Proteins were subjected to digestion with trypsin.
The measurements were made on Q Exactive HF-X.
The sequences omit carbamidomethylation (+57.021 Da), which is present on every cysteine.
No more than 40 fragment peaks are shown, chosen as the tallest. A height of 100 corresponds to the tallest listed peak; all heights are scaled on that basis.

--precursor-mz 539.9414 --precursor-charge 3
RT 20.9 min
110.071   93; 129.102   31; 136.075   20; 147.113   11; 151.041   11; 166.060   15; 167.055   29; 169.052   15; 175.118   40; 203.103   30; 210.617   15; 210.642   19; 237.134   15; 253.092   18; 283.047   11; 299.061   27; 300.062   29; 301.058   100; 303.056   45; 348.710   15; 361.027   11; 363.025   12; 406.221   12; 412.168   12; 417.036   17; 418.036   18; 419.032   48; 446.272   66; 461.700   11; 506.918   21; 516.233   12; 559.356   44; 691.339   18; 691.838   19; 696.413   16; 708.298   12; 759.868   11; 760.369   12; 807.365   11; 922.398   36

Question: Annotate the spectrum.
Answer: 175.118 = y1; 446.272 = y4; 559.356 = y5; 696.413 = y6; 348.710 = y6++; 406.221 = y7++; 691.339 = y12++; 759.868 = y13++; 506.918 = y13+++; 237.134 = b2; 807.365 = b7; 922.398 = b8; 461.700 = b8++; 110.071 = imm H; 691.838 = y12++ isotope; 760.369 = y13++ isotope

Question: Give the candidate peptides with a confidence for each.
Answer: VHDRPSDDHISALR, 0.99